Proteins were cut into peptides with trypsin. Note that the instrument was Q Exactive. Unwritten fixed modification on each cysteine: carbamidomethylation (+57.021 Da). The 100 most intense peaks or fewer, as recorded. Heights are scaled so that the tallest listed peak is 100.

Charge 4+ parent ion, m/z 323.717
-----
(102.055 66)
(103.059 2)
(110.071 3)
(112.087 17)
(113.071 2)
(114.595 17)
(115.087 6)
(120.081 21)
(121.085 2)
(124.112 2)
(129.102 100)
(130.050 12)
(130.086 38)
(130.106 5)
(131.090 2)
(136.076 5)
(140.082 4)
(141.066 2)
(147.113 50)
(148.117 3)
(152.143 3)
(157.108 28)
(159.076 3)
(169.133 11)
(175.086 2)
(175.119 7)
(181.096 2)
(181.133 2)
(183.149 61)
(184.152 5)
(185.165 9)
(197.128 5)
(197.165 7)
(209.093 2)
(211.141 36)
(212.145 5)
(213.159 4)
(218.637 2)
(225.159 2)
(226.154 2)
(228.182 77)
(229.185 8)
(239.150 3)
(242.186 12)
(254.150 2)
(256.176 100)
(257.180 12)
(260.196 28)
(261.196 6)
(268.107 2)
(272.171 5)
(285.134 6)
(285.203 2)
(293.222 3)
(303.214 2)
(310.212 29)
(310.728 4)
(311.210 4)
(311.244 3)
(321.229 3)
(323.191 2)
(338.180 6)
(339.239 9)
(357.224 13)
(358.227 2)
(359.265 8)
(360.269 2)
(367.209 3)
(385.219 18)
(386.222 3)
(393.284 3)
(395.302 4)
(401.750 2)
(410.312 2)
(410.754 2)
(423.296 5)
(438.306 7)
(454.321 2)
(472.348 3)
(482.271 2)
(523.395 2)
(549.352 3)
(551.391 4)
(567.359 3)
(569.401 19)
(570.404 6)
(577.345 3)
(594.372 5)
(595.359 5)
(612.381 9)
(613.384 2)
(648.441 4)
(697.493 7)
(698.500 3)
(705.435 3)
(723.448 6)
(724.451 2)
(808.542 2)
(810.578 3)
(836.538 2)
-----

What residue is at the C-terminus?
Lysine, i.e. K.

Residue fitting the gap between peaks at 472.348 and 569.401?
The observed gap, 97.053, agrees with the residue mass of proline (P), 97.053.

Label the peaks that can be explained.
147.11: y1, 260.20: y2, 359.27: y3, 472.35: y4, 569.40: y5, 285.20: y5++, 697.49: y6, 810.58: y7, 454.32: y8++, 303.21: y8+++, 256.18: b2, 385.22: b3, 482.27: b4, 595.36: b5, 723.45: b6, 410.75: b7++, 129.10: y1-H2O, 130.09: y1-NH3, 242.19: y2-H2O, 239.15: b2-NH3, 120.08: b2-NH3++, 367.21: b3-H2O, 577.35: b5-H2O, 705.44: b6-H2O, 401.75: b7-H2O++, 228.18: a2, 357.22: a3, 567.36: a5, 185.17: LV-CO internal, 213.16: LV internal, 226.15: KP internal, 310.21: PLV internal, 339.24: PLK internal, 423.30: PLVI internal, 438.31: KPLV internal, 648.44: PLKPLV internal, 102.06: immonium E, 112.09: immonium R-NH3, 103.06: immonium E isotope, 130.11: y1-H2O isotope, 131.09: y1-NH3 isotope, 148.12: y1 isotope, 229.19: a2 isotope, 257.18: b2 isotope, 358.23: a3 isotope, 360.27: y3 isotope, 386.22: b3 isotope, 570.40: y5 isotope, 698.50: y6 isotope, 724.45: b6 isotope

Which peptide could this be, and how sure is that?
* RVEPLKPLVIK - 99%